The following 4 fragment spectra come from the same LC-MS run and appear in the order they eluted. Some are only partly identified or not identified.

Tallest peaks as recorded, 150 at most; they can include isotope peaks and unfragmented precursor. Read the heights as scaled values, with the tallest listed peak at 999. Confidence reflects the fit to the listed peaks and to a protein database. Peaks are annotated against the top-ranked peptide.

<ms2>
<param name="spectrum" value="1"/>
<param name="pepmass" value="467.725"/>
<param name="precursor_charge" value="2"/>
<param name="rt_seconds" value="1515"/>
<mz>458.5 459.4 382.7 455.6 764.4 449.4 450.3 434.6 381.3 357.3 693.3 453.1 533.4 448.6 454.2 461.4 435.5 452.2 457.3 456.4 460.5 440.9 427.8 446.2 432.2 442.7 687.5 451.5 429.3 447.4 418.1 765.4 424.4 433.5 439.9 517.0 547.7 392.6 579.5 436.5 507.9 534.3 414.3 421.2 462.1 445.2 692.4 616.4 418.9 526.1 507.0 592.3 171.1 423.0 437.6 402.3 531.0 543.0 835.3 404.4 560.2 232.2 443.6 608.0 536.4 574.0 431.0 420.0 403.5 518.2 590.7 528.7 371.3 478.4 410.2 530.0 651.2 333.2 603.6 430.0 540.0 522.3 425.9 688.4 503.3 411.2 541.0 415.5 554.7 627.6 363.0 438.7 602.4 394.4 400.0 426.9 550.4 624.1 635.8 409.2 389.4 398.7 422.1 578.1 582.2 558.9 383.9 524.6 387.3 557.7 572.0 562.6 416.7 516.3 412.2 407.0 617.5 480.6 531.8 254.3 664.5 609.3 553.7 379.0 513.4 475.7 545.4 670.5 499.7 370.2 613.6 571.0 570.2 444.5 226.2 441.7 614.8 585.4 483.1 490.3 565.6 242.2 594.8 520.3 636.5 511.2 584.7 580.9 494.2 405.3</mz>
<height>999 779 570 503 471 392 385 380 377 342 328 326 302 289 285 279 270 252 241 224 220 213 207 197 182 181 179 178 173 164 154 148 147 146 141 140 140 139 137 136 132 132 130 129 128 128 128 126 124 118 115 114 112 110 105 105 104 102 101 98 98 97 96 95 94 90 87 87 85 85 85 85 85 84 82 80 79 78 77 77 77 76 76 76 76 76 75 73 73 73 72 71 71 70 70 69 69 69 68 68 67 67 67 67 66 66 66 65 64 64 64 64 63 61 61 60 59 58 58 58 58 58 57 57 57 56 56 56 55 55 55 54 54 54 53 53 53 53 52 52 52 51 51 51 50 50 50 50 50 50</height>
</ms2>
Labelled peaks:
- y2 +GR, 232.2
- y3 +T, 333.2
- y4 +A, 404.4
- y5 +E, 533.4
- y6 +C[+57.0215], 693.3
- y7 +A, 764.4
- y7^2, 382.7
- y8 +A, 835.3
- b2 +VA, 171.1
- b3 +A, 242.2
- b4 +C[+57.0215], 402.3
- b6 +EA, 602.4
- prec-18^2, 458.5
- y5 M+1, 534.3
- y7 M+1, 765.4
Peptide call: VAAC[+57.0215]EATGR (prob. 0.99)

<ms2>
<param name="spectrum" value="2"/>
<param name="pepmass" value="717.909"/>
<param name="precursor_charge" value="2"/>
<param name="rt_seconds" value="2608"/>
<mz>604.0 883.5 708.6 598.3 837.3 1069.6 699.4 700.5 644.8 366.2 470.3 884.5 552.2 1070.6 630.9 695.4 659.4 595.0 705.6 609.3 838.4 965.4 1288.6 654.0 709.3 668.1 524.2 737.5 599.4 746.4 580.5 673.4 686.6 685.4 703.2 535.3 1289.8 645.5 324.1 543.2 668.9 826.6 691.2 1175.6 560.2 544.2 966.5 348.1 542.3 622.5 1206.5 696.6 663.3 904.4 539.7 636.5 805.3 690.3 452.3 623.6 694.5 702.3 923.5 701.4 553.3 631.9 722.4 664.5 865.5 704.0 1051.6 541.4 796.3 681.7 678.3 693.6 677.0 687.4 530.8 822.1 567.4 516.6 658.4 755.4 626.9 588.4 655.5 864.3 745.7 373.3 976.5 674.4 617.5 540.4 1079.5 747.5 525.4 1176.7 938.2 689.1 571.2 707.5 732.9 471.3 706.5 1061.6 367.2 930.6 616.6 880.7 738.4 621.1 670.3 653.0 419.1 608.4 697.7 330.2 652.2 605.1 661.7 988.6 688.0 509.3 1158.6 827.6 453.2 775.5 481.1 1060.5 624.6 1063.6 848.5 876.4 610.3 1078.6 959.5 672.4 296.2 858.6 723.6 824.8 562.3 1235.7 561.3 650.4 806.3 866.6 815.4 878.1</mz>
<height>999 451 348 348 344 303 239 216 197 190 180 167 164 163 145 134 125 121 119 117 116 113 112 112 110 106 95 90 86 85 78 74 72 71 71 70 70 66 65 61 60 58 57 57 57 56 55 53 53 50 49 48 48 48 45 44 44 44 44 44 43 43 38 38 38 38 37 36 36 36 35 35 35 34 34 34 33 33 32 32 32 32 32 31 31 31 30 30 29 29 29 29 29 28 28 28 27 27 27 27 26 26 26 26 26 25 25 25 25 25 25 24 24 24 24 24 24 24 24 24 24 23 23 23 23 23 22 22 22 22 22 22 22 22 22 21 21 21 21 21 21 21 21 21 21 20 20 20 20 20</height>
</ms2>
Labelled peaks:
- y3 +LLK, 373.3
- y4 +P, 470.3
- y5 +K, 598.3
- y7 +LD, 826.6
- y8 +G, 883.5
- y9 +W, 1069.6
- y10^2 +H, 604.0
- b3 +VEH, 366.2
- b4 +W, 552.2
- b5 +G, 609.3
- b6 +L, 722.4
- b7 +D, 837.3
- b8 +K, 965.4
- b10 +PL, 1175.6
- b11 +L, 1288.6
- b11^2, 644.8
- y4-18, 452.3
- y6-18, 695.4
- y8-18, 865.5
- y9-18, 1051.6
- y10-18^2, 595.0
- y11-18^2, 659.4
- b3-18, 348.1
- b10-17, 1158.6
- a4, 524.2
- prec-18^2, 708.6
- b3 M+1, 367.2
- y4 M+1, 471.3
- b4 M+1, 553.3
- y5 M+1, 599.4
- b5 M+1, 610.3
- y7 M+1, 827.6
- b7 M+1, 838.4
- y8-18 M+1, 866.6
- y8 M+1, 884.5
- b8 M+1, 966.5
- y9 M+1, 1070.6
- b10 M+1, 1176.7
- b11 M+1, 1289.8
Peptide call: VEHWGLDKPLLK (prob. 0.99)

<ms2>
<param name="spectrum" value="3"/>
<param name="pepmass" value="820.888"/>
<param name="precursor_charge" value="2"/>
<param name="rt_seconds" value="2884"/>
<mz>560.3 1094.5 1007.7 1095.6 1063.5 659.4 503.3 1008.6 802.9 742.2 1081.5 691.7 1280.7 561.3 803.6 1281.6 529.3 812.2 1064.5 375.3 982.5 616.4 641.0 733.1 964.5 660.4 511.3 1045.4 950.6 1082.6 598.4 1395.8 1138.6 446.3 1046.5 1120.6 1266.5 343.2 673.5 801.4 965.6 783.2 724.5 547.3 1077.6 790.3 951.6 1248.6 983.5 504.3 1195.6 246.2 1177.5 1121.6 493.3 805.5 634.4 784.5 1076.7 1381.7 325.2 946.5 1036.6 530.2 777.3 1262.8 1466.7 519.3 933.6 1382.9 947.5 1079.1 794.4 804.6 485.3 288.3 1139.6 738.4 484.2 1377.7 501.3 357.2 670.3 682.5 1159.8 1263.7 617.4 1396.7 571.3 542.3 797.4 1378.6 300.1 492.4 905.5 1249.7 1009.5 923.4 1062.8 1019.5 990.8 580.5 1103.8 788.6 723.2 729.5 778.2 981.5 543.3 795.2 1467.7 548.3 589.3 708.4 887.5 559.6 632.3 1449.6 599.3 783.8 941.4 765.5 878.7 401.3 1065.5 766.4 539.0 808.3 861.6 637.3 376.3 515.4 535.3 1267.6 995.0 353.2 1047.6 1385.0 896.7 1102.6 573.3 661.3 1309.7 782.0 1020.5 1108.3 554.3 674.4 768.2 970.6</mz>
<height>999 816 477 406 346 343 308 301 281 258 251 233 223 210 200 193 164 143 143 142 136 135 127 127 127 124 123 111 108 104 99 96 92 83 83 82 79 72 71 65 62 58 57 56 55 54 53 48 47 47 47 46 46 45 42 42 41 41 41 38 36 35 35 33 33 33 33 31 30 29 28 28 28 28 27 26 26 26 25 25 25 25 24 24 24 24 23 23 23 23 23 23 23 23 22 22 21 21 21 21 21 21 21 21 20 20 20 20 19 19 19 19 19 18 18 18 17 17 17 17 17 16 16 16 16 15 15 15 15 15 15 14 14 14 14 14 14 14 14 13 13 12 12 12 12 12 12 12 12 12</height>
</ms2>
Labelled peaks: nothing assigned
Peptide call: no reliable match

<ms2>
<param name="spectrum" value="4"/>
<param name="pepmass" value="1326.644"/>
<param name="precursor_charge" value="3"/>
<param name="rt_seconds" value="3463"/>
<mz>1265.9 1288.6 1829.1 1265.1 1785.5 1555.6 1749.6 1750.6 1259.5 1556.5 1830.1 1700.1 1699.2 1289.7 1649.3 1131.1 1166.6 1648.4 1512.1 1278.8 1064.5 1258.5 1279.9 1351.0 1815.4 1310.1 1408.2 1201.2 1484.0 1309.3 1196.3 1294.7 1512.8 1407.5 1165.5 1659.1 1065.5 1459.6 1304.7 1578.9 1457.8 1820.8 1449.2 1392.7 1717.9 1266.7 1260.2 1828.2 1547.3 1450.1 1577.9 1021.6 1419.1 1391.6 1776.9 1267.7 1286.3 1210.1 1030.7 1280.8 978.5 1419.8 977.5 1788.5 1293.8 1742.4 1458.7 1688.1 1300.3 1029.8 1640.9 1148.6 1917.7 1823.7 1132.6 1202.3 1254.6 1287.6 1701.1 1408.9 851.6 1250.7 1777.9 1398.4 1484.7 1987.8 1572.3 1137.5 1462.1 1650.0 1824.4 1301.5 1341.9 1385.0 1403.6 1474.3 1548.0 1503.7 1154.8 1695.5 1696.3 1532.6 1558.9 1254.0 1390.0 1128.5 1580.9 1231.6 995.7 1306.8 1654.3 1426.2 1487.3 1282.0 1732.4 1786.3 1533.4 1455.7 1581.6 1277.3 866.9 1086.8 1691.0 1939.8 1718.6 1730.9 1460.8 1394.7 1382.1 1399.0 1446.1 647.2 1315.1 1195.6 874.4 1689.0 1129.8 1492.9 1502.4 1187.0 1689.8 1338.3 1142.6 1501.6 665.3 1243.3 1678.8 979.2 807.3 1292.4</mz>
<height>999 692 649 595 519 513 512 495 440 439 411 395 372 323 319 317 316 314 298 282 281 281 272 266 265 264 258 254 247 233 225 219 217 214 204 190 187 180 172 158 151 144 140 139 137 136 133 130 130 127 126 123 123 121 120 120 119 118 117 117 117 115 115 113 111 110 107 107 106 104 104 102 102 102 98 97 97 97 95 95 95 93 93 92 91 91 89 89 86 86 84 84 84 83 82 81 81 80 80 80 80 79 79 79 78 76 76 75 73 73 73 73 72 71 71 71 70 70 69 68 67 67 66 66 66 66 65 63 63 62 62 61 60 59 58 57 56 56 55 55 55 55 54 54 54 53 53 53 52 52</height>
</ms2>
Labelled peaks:
- y9, 977.5
- y10 +S, 1064.5
- y11 +T, 1165.5
- y12 +L, 1278.8
- y13 +L, 1391.6
- y14 +W, 1577.9
- y20^2, 1131.1
- y21^2 +E, 1195.6
- y23^2 +GA, 1259.5
- y26^2 +YVG, 1419.1
- y28^2 +GQ, 1512.1
- y29^2 +S, 1555.6
- y30^2 +W, 1648.4
- y31^2 +T, 1699.2
- y32^2 +T, 1749.6
- y32^3, 1166.6
- y35^3 +HSA, 1265.1
- b12, 1304.7
- b13 +V, 1403.6
- b14 +G, 1460.8
- b17 +GAE, 1717.9
- b20^2 +ARI, 1029.8
- b23^2 +NTQ, 1201.2
- b25^2 +WL, 1351.0
- b26^2 +L, 1407.5
- b27^2 +T, 1457.8
- b32^2, 1695.5
- b33^2 +A, 1730.9
- b35^2 +NA, 1823.7
- b7-18, 665.3
- b12-17, 1287.6
- y24^2 or y36^3, 1288.6
- y10 M+1, 1065.5
- y12 M+1, 1279.9
Peptide call: NAHSATTWSGQYVGGAEARINTQWLLTSGTTEANAWK (prob. 0.99)

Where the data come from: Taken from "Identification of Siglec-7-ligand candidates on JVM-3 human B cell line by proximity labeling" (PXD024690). Organism of origin: Homo sapiens. Proximity labeling was used to identify Siglec-7 counterreceptor proteins on the chronic lymphocytic leukemia B cell line JVM-3. Cells were labeled with peroxidase-complexed wild-type Siglec-7-Fc or the binding-deficient Siglec-7(R124A)-Fc control, and biotinylated proteins were captured and identified by LC-MS/MS. The sample: strain: JVM-3; material: cells; treatment: Siglec-7-Fc bait; extract: streptavidin pull-down of proximity-biotinylated proteins. Proteolysis was carried out with trypsin. Fragmentation was carried out by CID, with LTQ Orbitrap Elite as the instrument. Fragments were measured at unit resolution, so match them within 0.5 m/z.